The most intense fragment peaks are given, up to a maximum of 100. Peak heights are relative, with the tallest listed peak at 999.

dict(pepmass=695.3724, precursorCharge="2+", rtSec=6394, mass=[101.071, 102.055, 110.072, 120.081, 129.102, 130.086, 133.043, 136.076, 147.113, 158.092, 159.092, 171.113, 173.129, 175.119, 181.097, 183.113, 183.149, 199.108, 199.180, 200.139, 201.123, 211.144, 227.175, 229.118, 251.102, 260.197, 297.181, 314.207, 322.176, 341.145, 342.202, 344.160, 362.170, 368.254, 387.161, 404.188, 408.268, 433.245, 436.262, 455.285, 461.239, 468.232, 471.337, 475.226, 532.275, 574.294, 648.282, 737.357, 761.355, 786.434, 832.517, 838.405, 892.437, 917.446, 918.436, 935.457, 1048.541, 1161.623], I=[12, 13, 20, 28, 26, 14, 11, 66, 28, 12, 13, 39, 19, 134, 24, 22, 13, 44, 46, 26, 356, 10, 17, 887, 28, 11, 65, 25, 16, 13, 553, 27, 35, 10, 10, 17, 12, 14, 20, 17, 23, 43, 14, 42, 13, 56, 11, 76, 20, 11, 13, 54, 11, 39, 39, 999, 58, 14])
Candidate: DLLIPTYVANDR
Confidence: confident
Elemental formula: C62H100N16O20
Explained intensity: 88%
Bond coverage: 9 of 11
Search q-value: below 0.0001
Source protein: EXPERA domain-containing protein (A0A8P4KEX0)
Residues: 36-47
Taxon: Dicentrarchus labrax
Residues whose order the peaks leave open: D1-L2, N10-D11
Marked peaks: 175.119 (y1 +R); 404.188 (y3 +ND); 475.226 (y4 +A); 574.294 (y5 +V); 737.357 (y6 +Y); 838.405 (y7 +T); 935.457 (y8 +P); 468.232 (y8 2+); 1048.541 (y9 +I); 1161.623 (y10 +L); 229.118 (b2 +DL); 342.202 (b3 +L); 455.285 (b4 +I); 158.092 (y1-NH3); 387.161 (y3-NH3); 917.446 (y8-H2O); 918.436 (y8-NH3); 201.123 (a2); 314.207 (a3); 171.113 (internal-VA); 181.097 (internal-PT-H2O); 183.149 (internal-IP-CO); 199.108 (internal-PT); 199.180 (internal-LL-CO); 211.144 (internal-IP); 227.175 (internal-LL); 344.160 (internal-PTY-H2O); 362.170 (internal-PTY); 461.239 (internal-PTYV); 532.275 (internal-PTYVA); 136.076 (Y immonium)

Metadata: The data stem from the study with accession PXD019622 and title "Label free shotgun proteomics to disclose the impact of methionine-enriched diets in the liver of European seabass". In terms of species, the sample is from Dicentrarchus labrax. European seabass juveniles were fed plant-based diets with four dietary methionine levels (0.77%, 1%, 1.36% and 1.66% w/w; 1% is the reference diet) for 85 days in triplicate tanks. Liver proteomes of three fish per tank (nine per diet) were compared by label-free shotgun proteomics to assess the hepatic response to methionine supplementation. Sample conditions: material: liver; time: 85 days of feeding. Protease used: trypsin. Tandem mass spectra were obtained on Q Exactive.